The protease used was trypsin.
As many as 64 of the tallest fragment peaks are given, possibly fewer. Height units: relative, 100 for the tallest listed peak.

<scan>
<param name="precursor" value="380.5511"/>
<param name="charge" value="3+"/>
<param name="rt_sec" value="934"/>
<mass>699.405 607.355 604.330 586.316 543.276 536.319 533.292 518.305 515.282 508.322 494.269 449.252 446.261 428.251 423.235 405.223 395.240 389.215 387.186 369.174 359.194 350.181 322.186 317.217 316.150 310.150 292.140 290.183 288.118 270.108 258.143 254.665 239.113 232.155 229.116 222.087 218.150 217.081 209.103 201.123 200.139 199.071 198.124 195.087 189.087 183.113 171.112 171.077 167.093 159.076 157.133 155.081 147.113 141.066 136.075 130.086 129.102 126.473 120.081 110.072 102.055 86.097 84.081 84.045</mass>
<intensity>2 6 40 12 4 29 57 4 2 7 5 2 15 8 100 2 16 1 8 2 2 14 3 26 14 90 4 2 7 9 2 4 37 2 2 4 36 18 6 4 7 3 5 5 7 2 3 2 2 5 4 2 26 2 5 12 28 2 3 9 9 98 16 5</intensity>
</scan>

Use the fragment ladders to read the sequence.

The precursor ion (m/z 380.5511, charge 3+) has a neutral mass of 1138.631 Da.

y series read C-terminus first; origin at water plus a proton (19.018):
y1 147.113: +128.095 = K
y2 218.150: +71.037 = A
y3 317.217: +99.067 = V
y4 446.261: +129.044 = E
y5 533.292: +87.031 = S
y6 604.330: +71.038 = A
Interval from the last y ion to the full peptide (MH+): 535.31 = a gap of unknown composition

We read the b series from the N-terminus, starting from a proton (1.007):
b2 239.113: +238.106 = a mass that would fit H + T
b3 310.150: +71.037 = A
b4 423.235: +113.085 = L/I
b5 536.319: +113.084 = L/I
b6 607.355: +71.036 = A

Sequence with mass gaps: (238.106 Da)ALLASEVAK. Leu and Ile weigh the same, so both are written L.

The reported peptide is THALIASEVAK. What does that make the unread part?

238.106 Da is TH, whose residues add up to 238.107.
Whole peptide: calculated 1138.635 Da, measured 1138.631.

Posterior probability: 99%
Peaks accounted for:
mz,ion
423.235,b4
86.097,imm. L/I
310.150,b3
533.292,y5
604.330,y6
239.113,b2
218.150,y2
536.319,b5
129.102,y1-H2O
317.217,y3
147.113,y1
217.081,SE internal
395.240,a4
84.081,imm. K-NH3
446.261,y4
316.150,SEV internal
130.086,y1-NH3
586.316,y6-H2O
270.108,ASE-H2O internal
110.072,imm. H
102.055,imm. E
387.186,ASEV internal
428.251,y4-H2O
288.118,ASE internal
189.087,SE-CO internal
200.139,y2-H2O
508.322,a5
607.355,b6
209.103,HA internal
84.045,imm. E-H2O
159.076,AS internal
518.305,b5-H2O
292.140,b3-H2O
201.123,y2-NH3
322.186,HAL internal
199.071,SE-H2O internal
171.112,VA internal
141.066,AS-H2O internal
515.282,y5-H2O
699.405,y7-H2O
405.223,b4-H2O
229.116,EV internal
258.143,y5-H2O++